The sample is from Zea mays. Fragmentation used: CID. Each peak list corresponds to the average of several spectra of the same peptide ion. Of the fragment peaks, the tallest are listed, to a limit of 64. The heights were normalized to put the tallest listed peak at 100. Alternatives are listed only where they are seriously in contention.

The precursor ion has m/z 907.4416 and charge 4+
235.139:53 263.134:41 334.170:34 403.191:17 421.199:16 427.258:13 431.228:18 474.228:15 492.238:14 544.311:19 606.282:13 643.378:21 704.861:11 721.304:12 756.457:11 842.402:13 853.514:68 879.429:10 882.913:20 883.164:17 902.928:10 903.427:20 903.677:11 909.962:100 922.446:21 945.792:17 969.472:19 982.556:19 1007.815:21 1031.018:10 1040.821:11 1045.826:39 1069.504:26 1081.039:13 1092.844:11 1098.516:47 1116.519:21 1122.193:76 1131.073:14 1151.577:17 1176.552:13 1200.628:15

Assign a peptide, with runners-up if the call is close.
* VYASANDAAENNFVTHWLNTHASMEPIVIAANR (99%)

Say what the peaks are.
mz,ion
431.23,y4
544.31,y5
643.38,y6
756.46,y7
853.51,y8
427.26,y8^2+
982.56,y9
1200.63,y11
704.86,y13^2+
1081.04,y19^2+
945.79,y25^3+
969.47,y26^3+
1007.82,y27^3+
1045.83,y28^3+
1069.50,y29^3+
1098.52,y30^3+
1122.19,y31^3+
1176.55,y32^3+
263.13,b2
334.17,b3
421.20,b4
492.24,b5
606.28,b6
721.30,b7
403.19,b4-18
474.23,b5-18
235.14,a2
902.93,p-18^4+

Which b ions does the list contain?
b2, b3, b4, b5, b6 and b7.

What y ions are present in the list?
y4, y5, y6, y7, y8, y9, y11, y13, y19, y25, y26, y27, y28, y29, y30, y31 and y32.